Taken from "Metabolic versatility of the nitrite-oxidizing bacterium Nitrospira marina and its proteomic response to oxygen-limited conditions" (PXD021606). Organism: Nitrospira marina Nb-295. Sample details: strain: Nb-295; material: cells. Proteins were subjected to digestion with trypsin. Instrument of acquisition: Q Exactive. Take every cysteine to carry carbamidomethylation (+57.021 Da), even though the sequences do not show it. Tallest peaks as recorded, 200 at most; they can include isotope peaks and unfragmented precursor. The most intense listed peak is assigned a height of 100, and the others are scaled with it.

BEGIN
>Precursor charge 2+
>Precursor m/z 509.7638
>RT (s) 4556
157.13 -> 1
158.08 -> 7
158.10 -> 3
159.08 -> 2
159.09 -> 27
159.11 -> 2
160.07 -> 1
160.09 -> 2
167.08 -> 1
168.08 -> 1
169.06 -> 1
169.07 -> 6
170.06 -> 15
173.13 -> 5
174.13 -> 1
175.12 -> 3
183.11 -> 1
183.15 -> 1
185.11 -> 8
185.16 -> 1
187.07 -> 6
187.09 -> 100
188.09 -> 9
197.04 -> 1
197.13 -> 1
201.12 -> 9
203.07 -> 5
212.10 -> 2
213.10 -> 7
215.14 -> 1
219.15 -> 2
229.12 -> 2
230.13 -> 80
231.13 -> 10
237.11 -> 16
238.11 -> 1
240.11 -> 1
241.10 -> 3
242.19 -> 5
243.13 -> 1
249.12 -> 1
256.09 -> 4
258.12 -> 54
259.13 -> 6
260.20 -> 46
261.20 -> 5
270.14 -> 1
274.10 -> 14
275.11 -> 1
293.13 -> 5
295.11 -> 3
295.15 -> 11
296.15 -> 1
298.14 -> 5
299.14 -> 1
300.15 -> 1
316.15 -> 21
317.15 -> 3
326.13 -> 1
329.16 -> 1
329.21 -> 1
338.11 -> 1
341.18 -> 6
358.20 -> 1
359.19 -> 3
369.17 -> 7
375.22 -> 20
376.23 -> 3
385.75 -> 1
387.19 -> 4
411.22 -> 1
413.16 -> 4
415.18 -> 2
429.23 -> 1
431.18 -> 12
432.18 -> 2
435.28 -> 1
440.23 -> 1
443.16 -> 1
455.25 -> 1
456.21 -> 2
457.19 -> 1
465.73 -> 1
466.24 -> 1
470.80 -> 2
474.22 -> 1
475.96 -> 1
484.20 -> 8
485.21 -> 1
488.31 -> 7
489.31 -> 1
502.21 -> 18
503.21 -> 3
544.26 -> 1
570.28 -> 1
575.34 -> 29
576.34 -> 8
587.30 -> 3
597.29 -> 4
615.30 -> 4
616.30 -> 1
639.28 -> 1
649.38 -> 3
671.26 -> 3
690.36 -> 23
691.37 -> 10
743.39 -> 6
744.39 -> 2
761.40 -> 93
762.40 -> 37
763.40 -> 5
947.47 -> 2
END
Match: AWADSLDLK
Certainty: 0.99
Runners-up: none
Monoisotopic mass: 1017.5131 Da
Mass error: -0.1 ppm
Explained intensity: 65%
Backbone bonds with an ion: 6 of 8
Precursor neutral mass: 1017.513 Da
What each peak is: {"260.20": "y2", "375.22": "y3", "488.31": "y4", "575.34": "y5", "690.36": "y6", "761.40": "y7", "258.12": "b2", "329.16": "b3", "242.19": "y2-18", "358.20": "y3-17", "743.39": "y7-18", "465.73": "y8-17^2", "240.11": "b2-18", "230.13": "a2", "159.08": "int AD-28", "173.13": "int SL-28", "183.11": "int SL-18", "187.07": "int AD", "201.12": "int SL", "203.07": "int DS", "229.12": "int LD", "256.09": "int ADS-18", "274.10": "int ADS", "298.14": "int DSL-18", "316.15": "int DSL", "387.19": "int ADSL", "429.23": "int SLDL", "431.18": "int DSLD", "159.09": "W immonium", "160.09": "W immonium isotope", "174.13": "int SL-28 isotope", "231.13": "a2 isotope", "259.13": "b2 isotope", "261.20": "y2 isotope", "275.11": "int ADS isotope", "317.15": "int DSL isotope", "376.23": "y3 isotope", "432.18": "int DSLD isotope", "489.31": "y4 isotope", "576.34": "y5 isotope", "691.37": "y6 isotope", "744.39": "y7-18 isotope", "762.40": "y7 isotope", "763.40": "y7 2nd isotope"}